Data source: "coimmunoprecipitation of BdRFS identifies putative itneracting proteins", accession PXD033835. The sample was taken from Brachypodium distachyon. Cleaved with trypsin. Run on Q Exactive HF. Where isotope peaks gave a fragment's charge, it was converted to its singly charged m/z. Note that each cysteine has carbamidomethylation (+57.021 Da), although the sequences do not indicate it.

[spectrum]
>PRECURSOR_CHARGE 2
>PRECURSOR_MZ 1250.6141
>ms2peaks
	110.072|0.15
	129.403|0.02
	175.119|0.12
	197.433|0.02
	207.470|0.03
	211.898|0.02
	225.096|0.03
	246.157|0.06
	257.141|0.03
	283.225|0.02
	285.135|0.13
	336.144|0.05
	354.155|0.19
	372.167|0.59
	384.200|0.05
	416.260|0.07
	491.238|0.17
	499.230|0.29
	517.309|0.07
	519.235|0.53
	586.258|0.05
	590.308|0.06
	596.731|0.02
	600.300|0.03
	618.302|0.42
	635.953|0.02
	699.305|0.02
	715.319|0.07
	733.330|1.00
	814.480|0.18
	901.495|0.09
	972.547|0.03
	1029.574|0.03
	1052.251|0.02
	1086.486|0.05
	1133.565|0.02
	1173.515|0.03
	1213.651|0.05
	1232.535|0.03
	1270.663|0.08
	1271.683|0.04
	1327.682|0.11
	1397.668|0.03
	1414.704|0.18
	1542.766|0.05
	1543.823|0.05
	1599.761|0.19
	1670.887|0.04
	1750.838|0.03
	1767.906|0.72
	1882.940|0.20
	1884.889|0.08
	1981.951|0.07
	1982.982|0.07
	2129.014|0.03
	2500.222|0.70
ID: FSHFVDPAGGASGGPSGASPSLTGLAR (prob. 99%)
Formula: C109H166N32O36 | Error: -0.2 ppm | Explained intensity: 88% | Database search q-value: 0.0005 | Protein: V-type proton ATPase subunit D (LOC100824871, I1J2G8) | Species: Brachypodium distachyon
Annotated peaks: 733.330 b6, 1767.906 y21, 2500.222 prec, 372.167 b3, 519.235 b4, 618.302 b5, 499.230 internal-HFVD, 1882.940 y22, 354.155 b3-H2O, 814.480 y8, 1414.704 y16, 491.238 a4, 110.072 immonium H, 285.135 internal-HF, 175.119 y1, 1327.682 y15, 901.495 y9, 1270.663 y14, 517.309 y5, 416.260 y4, 715.319 b6-H2O, 246.157 y2, 590.308 a5, 1213.651 y13, 1542.766 y18, 1086.486 b11, 384.200 internal-HFV, 225.096 internal-SH, 1029.574 y11, 1173.515 b12, 972.547 y10, 600.300 b5-H2O, 1750.838 y21-NH3, 257.141 internal-HF-CO, 1133.565 y25^2+